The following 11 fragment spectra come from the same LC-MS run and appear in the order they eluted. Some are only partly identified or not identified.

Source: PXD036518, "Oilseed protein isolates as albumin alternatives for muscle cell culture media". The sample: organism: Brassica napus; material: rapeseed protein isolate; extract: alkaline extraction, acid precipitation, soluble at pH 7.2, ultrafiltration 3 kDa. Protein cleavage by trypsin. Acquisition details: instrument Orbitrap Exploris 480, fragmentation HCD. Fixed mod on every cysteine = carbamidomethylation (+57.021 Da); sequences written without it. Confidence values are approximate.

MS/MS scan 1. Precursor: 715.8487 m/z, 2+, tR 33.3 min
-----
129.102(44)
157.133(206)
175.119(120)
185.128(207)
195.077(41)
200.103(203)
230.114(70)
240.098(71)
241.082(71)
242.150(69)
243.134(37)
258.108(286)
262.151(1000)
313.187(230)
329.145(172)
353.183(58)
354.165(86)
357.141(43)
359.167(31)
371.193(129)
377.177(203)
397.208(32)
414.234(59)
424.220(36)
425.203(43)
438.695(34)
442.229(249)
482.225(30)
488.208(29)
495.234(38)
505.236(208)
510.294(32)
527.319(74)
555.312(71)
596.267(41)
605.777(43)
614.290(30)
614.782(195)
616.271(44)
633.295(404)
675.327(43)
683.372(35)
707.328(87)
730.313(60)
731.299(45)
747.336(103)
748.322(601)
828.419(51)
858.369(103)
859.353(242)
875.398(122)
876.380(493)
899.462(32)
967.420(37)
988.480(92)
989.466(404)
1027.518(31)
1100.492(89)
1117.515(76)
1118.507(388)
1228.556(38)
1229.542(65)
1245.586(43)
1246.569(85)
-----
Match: LAQELQN[Deamidated]QQDSR
Match confidence: 0.98
Alternatives: none close
Bonds covered: 10 of 11
Assignments: a2+ (157.13); y1+ (175.12); b2+ (185.13); internal AQ (200.10); internal QE-CO (230.11); internal QE-H2O (240.10); internal LQ (242.15); internal EL (243.13); internal QE (258.11); y2+ (262.15); b3+ (313.19); internal AQE (329.15); internal QEL-H2O (353.18); y3-H2O+ (359.17); internal QEL (371.19); y3+ (377.18); a4+ (414.23); b4-H2O+ (424.22); b4-NH3+ (425.20); y7++ (438.70); b4+ (442.23); y4-NH3+ (488.21); y8++ (495.23); y4+ (505.24); a5+ (527.32); b5+ (555.31); y10-H2O++ (614.78); y5-NH3+ (616.27); y5+ (633.30); b6+ (683.37); precursor-NH3++ (707.33); y6-H2O+ (730.31); y6-NH3+ (731.30); y6+ (748.32); y7-H2O+ (858.37); y7-NH3+ (859.35); y7+ (876.38); y8+ (989.47); y9-H2O+ (1100.49); y9+ (1118.51); y10-H2O+ (1228.56); y10-NH3+ (1229.54); y10+ (1246.57)

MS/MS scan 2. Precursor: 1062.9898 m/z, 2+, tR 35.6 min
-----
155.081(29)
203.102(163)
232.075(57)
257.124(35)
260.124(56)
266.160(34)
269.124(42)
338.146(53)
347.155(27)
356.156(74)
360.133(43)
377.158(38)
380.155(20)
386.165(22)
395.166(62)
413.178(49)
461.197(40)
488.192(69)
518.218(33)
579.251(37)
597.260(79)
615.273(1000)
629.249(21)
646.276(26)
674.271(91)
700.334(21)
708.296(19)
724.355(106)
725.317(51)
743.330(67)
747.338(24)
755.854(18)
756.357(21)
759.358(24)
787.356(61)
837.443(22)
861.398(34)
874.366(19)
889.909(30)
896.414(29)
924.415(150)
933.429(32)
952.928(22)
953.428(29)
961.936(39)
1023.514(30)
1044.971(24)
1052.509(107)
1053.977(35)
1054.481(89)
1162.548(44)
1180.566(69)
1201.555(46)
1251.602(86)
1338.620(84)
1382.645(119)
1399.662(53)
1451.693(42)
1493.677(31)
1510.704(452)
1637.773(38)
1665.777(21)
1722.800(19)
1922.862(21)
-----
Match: ACQQWIHM[Oxidation]QATQP[Oxidation]PSGPR
Match confidence: 0.10
Alternatives: ACQQWIHM[Oxidation]QATQPPSGP[Oxidation]R, probability 0.10; ACQQWIHM[Oxidation]QATQPP[Oxidation]SGPR, probability 0.10; another sequence or form, probability 0.70
The doubt is over which residue is modified.
Assignments (best match): b2+ (232.08); b3+ (360.13); b4+ (488.19); a5+ (646.28); b5+ (674.27); a6+ (759.36); b6+ (787.36); a7+ (896.41); b7+ (924.42); precursor-H2O++ (1053.98); precursor-NH3++ (1054.48); y11+ (1201.56); y12+ (1338.62); y13+ (1451.69); y14+ (1637.77)

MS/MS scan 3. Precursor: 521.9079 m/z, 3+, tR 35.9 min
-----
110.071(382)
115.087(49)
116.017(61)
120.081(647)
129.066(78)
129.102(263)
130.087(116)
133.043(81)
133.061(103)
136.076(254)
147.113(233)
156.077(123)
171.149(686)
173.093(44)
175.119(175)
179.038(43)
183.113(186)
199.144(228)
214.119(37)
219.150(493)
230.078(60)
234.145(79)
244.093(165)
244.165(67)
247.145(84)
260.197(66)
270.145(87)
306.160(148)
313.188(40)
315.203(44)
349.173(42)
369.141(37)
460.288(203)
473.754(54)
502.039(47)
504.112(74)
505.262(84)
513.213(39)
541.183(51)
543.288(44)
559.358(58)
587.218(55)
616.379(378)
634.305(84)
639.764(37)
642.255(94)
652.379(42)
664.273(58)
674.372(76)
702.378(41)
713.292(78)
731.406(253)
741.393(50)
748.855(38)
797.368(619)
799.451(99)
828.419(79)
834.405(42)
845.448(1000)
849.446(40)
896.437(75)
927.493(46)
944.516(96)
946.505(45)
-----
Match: QTYHEACGEDLLK
Match confidence: 0.80
Alternatives: another sequence or form, probability 0.20
Assignments: imm H (110.07); y1-H2O+ (129.10); y1-NH3+ (130.09); imm C(cam) (133.04); imm Y (136.08); y1+ (147.11); y2+ (260.20); b4-NH3+ (513.21); b10-H2O++ (587.22); b5-NH3+ (642.26); y6+ (674.37); b6-NH3+ (713.29); y7+ (834.41)

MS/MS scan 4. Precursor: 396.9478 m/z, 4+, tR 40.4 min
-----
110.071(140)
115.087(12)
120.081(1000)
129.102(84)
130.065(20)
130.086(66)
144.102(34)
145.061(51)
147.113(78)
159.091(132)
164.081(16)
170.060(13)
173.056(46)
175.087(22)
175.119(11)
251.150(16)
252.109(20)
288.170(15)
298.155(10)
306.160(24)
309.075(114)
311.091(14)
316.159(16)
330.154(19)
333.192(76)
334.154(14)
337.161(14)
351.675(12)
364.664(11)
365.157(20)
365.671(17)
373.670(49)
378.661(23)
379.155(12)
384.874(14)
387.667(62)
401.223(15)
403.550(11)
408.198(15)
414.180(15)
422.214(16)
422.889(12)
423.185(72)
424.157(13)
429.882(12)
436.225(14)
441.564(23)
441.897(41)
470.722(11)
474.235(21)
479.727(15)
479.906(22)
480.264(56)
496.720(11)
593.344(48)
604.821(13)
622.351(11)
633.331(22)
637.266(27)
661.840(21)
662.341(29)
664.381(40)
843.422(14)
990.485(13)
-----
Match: FN[Deamidated]GGGHVNHAIFWK
Match confidence: 0.98
Alternatives: none close
Bonds covered: 10 of 13
Assignments: imm H (110.07); imm F (120.08); y1-H2O+ (129.10); y1-NH3+ (130.09); internal N[Deamidated]G-CO (145.06); y1+ (147.11); imm W (159.09); internal N[Deamidated]G (173.06); internal NH (252.11); internal FW-CO (306.16); y2+ (333.19); internal FW (334.15); y6++ (401.22); y10+++ (403.55); internal GHVN (408.20); internal VNHA (422.21); y12+++ (441.56); y13+++ (479.91); y3+ (480.26); b10++ (496.72); y4+ (593.34); y10++ (604.82); y11++ (633.33); y12++ (661.84); y12++ M+1 (662.34); y5+ (664.38)

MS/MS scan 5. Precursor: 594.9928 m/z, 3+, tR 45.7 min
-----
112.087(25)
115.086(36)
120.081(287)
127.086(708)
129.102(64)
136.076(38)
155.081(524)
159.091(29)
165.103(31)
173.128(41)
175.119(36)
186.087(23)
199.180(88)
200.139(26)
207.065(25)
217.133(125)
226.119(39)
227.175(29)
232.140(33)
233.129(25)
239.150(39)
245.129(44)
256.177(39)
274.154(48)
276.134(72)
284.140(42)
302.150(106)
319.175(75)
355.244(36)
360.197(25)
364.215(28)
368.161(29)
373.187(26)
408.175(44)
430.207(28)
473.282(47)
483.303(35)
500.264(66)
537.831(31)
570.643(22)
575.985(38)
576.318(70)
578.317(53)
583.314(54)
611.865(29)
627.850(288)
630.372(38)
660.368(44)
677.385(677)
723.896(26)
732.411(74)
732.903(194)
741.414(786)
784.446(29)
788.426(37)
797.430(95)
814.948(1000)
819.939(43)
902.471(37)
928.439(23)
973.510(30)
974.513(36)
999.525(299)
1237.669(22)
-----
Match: GPFQVVRPPLRQPYE
Match confidence: 0.99
Alternatives: none close
Bonds covered: 9 of 14
Assignments: imm R-NH3 (112.09); imm F (120.08); a2+ (127.09); imm Y (136.08); b2+ (155.08); internal PF-CO (217.13); internal QP (226.12); internal PF (245.13); internal VR (256.18); a3+ (274.15); internal FQ (276.13); b3-H2O+ (284.14); b3+ (302.15); internal VVR (355.24); internal PFQ (373.19); y3+ (408.18); b4+ (430.21); internal QVVR (483.30); y8++ (500.26); y14+++ (575.99); y14+++ M+1 (576.32); y9++ (578.32); y10++ (627.85); y11++ (677.39); y12-H2O++ (732.41); y12-NH3++ (732.90); y12++ (741.41); b7+ (784.45); y13++ (814.95); y7+ (902.47); y8+ (999.53); y10-NH3+ (1237.67)

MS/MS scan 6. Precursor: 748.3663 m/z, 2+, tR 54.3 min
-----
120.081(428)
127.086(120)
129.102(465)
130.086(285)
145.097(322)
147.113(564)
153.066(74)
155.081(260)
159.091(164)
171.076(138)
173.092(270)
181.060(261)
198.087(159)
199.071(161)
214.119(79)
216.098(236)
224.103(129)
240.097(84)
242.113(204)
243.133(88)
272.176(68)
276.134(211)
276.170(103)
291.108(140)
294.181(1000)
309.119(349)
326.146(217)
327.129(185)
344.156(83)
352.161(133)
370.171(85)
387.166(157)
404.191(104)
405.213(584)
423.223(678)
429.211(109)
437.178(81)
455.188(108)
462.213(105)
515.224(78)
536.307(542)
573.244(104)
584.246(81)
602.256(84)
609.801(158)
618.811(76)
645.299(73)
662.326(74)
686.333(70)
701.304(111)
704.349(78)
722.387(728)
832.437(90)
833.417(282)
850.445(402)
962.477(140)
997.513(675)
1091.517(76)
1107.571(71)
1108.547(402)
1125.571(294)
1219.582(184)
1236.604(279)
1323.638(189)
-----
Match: ATSQQ[Ammonia-loss]FQWIEFK
Match confidence: 0.60
Alternatives: ATSQ[Ammonia-loss]QFQWIEFK, probability 0.15; another sequence or form, probability 0.25
The doubt is over which residue is modified.
Assignments (best match): imm F (120.08); y1-H2O+ (129.10); y1-NH3+ (130.09); a2+ (145.10); y1+ (147.11); b2-H2O+ (155.08); imm W (159.09); b2+ (173.09); internal SQ-H2O (198.09); internal SQ (216.10); internal QQ[Ammonia-loss] (240.10); b3-H2O+ (242.11); internal IE (243.13); internal FQ (276.13); y2-H2O+ (276.17); y2+ (294.18); internal SQQ[Ammonia-loss]-H2O (309.12); internal SQQ[Ammonia-loss] (327.13); b4-H2O+ (370.17); internal QQ[Ammonia-loss]F (387.17); y3-H2O+ (405.21); y3+ (423.22); internal WIE (429.21); internal FQW (462.21); internal QQ[Ammonia-loss]FQ (515.22); y4+ (536.31); internal Q[Ammonia-loss]FQW (573.24); y9-H2O++ (609.80); y9++ (618.81); y10++ (662.33); y5+ (722.39); y6-H2O+ (832.44); y6-NH3+ (833.42); y6+ (850.45); y7+ (997.51); y8-NH3+ (1091.52); y8+ (1108.55); y9-NH3+ (1219.58); y9+ (1236.60); y10+ (1323.64)

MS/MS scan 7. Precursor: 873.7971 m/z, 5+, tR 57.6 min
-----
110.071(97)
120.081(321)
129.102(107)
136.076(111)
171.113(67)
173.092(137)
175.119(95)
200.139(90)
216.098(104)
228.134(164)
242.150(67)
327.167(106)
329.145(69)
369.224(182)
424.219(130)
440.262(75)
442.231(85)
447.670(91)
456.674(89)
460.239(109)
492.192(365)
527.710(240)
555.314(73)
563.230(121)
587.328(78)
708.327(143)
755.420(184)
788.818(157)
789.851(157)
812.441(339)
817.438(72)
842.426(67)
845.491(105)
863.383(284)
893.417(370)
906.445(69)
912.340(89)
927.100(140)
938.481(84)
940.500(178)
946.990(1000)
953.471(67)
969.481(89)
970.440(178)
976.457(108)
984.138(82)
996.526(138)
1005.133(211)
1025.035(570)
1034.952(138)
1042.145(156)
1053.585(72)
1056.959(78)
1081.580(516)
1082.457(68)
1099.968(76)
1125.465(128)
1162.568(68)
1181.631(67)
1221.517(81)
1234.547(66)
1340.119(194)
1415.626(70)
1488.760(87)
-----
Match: MGTSM[Dioxidation]VDSAAAAVQSFTPINQIHQHLCAFHFYAYDM[Oxidation]TR
Match confidence: 0.25
Alternatives: M[Dioxidation]GTSMVDSAAAAVQSFTPINQIHQHLCAFHFYAYDM[Oxidation]TR, probability 0.15; another sequence or form, probability 0.60
The doubt is over which residue is modified.
Assignments (best match): imm H (110.07); imm F (120.08); imm Y (136.08); y1+ (175.12); y6-CH4SO+ (708.33); y21+++ (893.42); b9+ (912.34); y22+++ (927.10); y24+++ (1005.13); y16++ (1056.96); y8+ (1082.46); b12+ (1125.47); y19++ (1234.55)

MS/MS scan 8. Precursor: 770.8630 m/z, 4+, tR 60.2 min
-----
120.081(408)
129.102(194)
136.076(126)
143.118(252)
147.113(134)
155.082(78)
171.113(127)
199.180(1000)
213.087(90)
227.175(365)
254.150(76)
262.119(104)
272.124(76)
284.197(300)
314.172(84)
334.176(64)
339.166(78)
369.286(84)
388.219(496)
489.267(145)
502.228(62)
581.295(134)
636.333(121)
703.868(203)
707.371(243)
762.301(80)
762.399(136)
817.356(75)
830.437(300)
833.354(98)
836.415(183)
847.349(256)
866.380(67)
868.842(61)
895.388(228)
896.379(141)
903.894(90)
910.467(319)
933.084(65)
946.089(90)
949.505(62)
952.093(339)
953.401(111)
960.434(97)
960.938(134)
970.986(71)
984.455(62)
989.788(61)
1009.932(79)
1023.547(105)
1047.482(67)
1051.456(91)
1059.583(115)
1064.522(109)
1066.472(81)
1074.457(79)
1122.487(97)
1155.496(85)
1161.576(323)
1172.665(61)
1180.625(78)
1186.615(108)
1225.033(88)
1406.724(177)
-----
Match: LLGLSCDDIQSHKDWIPDIEAFTPGSK with a calcium ion in place of two protons (+37.947 Da) (unlocalised)
Match confidence: 0.90
Alternatives: none close
Assignments: imm F (120.08); y1-H2O+ (129.10); internal LG-CO (143.12); y1+ (147.11); internal PG (155.08); internal LG (171.11); a2+ (199.18); internal PD (213.09); b2+ (227.18); b3+ (284.20); internal IEA (314.17); y4+ (388.22); y5+ (489.27); y11++ (581.30); y6+ (636.33); y7+ (707.37); y8+ (836.42); y22+++ (866.38); y23+++ (895.39); b15++ (903.89); y24+++ (933.08); y9+ (949.51); y25+++ (952.09); b16++ (960.43); b16++ M+1 (960.94); y26+++ (989.79); y18++ (1047.48); y10+ (1064.52); b18++ (1066.47); y11+ (1161.58)

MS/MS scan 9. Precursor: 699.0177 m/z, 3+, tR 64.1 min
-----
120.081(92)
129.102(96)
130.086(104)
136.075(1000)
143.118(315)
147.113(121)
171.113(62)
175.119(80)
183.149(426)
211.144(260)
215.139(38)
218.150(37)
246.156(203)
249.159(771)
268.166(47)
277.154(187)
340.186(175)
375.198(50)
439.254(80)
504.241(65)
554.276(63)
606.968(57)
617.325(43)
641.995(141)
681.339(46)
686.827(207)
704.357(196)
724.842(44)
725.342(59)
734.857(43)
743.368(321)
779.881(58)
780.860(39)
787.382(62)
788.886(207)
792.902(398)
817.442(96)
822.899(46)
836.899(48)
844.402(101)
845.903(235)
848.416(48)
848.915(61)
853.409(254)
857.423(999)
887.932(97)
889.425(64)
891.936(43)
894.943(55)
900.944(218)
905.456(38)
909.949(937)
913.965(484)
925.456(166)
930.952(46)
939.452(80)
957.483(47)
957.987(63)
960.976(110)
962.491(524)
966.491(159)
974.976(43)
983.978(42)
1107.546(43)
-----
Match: unassigned

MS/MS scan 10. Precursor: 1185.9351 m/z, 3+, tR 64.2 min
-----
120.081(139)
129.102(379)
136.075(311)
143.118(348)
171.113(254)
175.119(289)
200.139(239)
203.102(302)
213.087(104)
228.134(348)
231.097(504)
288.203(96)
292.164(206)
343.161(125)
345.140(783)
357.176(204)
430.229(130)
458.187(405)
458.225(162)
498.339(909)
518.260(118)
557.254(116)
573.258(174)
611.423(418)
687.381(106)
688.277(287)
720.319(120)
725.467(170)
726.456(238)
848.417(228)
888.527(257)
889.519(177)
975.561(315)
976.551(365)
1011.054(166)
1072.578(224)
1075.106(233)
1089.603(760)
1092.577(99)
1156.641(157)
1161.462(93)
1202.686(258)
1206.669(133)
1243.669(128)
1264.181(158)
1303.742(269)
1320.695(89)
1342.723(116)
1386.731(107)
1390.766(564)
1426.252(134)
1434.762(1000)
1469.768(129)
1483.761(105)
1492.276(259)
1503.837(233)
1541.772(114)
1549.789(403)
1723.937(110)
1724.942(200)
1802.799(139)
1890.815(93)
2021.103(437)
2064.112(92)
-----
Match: TENLDDPSSADVYKPSLGYISTLNSYNLPILR
Match confidence: 0.99
Alternatives: none close
Bonds covered: 21 of 31
Assignments: imm Y (136.08); internal LG-CO (143.12); internal LG (171.11); y1+ (175.12); internal NL-CO (200.14); a2+ (203.10); b2-H2O+ (213.09); internal NL (228.13); b2+ (231.10); y2+ (288.20); internal YK (292.16); internal NLD (343.16); b3+ (345.14); internal ENL (357.18); a4+ (430.23); internal NLDD (458.19); b4+ (458.23); y4+ (498.34); internal PSLGY (518.26); internal PSSADV (557.25); y5+ (611.42); y12-NH3++ (687.38); b6+ (688.28); y6+ (725.47); y7+ (888.53); y8+ (975.56); y18++ (1011.05); y9-NH3+ (1072.58); y19++ (1075.11); y9+ (1089.60); y20++ (1156.64); y10+ (1202.69); y11+ (1303.74); y24++ (1342.72); y12+ (1390.77); y26-NH3++ (1426.25); y26++ (1434.76); y27-NH3++ (1483.76); y27++ (1492.28); y28++ (1549.79); y15+ (1723.94); y15+ M+1 (1724.94); y18+ (2021.10)

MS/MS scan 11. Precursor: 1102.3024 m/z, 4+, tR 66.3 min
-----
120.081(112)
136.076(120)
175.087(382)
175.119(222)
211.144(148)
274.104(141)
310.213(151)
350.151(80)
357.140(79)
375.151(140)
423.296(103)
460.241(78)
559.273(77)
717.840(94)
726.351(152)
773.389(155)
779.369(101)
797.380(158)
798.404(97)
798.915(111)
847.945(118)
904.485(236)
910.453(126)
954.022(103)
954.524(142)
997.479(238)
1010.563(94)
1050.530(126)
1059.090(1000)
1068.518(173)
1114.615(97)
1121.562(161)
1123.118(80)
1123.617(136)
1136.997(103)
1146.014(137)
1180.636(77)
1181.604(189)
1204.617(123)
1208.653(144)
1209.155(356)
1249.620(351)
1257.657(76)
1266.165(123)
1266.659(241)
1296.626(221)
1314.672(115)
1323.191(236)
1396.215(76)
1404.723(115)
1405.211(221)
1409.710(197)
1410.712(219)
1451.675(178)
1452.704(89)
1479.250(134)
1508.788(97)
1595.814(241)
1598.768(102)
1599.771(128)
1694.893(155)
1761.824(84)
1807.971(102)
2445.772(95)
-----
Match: TGDTIATHLGVAQWFYNDGNQPLVIVSVLDLASHQNQLDR
Match confidence: 0.75
Alternatives: another sequence or form, probability 0.25
Assignments: imm F (120.08); imm Y (136.08); y1+ (175.12); internal PL (211.14); b3+ (274.10); internal PLV (310.21); b4-H2O+ (357.14); b4+ (375.15); internal PLVI (423.30); b6+ (559.27); y6+ (773.39); b8-H2O+ (779.37); b8+ (797.38); y14++ (798.40); y15++ (847.95); y16++ (904.49); y17++ (954.02); y17++ M+1 (954.52); y8+ (997.48); y18++ (1010.56); y19++ (1059.09); y9+ (1068.52); y20-NH3++ (1114.62); y20++ (1123.12); y20++ M+1 (1123.62); y10+ (1181.60); y22++ (1208.65); y22++ M+1 (1209.16); y23-NH3++ (1257.66); y23++ (1266.17); y23++ M+1 (1266.66); y11+ (1296.63); y24-NH3++ (1314.67); y24++ (1323.19); y25-NH3++ (1396.22); y25++ (1404.72); y12+ (1409.71); y12+ M+1 (1410.71); y13+ (1508.79); y14+ (1595.81); y15+ (1694.89); y16+ (1807.97)